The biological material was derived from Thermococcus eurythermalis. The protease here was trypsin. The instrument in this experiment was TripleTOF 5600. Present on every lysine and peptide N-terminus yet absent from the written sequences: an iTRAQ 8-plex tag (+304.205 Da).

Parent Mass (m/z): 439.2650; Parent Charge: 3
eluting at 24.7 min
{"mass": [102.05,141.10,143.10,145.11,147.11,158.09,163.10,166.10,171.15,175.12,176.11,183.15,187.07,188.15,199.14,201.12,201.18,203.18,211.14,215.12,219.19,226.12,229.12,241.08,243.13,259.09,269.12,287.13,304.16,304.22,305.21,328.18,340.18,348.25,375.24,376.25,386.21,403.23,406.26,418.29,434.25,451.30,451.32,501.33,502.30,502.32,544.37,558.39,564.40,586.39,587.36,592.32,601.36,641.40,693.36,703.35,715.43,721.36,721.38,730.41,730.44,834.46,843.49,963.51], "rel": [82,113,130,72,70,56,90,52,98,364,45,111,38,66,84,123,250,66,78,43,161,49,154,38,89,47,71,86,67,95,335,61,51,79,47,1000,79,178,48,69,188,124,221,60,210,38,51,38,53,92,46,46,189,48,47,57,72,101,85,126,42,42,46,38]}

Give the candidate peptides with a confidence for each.
APLEVVVER, probability 99%

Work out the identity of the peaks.
175.12 (y1), 304.16 (y2), 403.23 (y3), 502.30 (y4), 601.36 (y5), 730.41 (y6), 843.49 (y7), 376.25 (b1), 586.39 (b3), 715.43 (b4), 158.09 (y1-NH3), 287.13 (y2-NH3), 386.21 (y3-NH3), 558.39 (a3), 328.18 (internal EVV), 340.18 (internal PLE), 102.05 (imm(E)), 305.21 (whole tag)

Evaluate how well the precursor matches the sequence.
With a calculated m/z of 439.2677, the error comes to -6.2 ppm.

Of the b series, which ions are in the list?
b1, b3 and b4.

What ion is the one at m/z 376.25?
The identity of the m/z 376.25 peak is b1: the first residue (A), charge 1+.

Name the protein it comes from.
tRNA methyltransferase (TEU_10900, A0A097QWE1), residues 46 to 54.